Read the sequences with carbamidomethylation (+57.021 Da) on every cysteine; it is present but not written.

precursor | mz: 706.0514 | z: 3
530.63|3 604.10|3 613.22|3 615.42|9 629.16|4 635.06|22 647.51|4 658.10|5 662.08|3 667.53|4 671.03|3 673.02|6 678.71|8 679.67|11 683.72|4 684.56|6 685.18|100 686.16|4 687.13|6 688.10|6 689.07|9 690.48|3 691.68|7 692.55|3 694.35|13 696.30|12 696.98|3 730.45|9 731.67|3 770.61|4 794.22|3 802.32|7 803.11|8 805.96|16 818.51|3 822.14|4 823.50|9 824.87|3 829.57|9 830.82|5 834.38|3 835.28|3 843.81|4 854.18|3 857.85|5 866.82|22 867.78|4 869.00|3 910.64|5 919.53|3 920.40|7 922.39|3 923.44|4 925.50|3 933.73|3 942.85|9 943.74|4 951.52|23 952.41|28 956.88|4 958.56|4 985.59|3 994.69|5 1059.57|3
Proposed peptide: TLGIKYFSM[Oxidation]TEVDKLGIGK
Probability: 0.99
Mods: oxidation on M9
Molecular formula: C96H158N22O29S
Error: +1.8 ppm
Share of listed intensity explained: 38%
Cleavages seen: 9 of 18
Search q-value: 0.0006
From protein: Arginase-1 (Arg1, Q61176)
Location: 192-210
Organism: Mus musculus
Order taken from the database: T1-L2, G3-I4, K5-F7, K14-K19
Peaks accounted for: b_12-H2O++ at 685.18, y_17++ at 951.52, y_15++ at 866.82, y_6 at 615.42, y_8 at 829.57, y_7 at 730.45, b_7 at 823.50, b_8 at 910.64, y_9 at 958.56, y_10 at 1059.57

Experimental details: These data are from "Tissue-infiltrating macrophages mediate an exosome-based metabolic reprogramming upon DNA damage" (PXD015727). Species of origin: Mus musculus. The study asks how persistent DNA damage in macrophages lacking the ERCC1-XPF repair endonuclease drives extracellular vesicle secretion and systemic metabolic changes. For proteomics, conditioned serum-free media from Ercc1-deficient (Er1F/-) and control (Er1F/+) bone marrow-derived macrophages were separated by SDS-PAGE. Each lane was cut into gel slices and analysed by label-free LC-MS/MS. Proteins were proteolysed with trypsin. Instrument | LTQ Orbitrap. Low-resolution MS/MS; allow 0.5 m/z on fragment masses.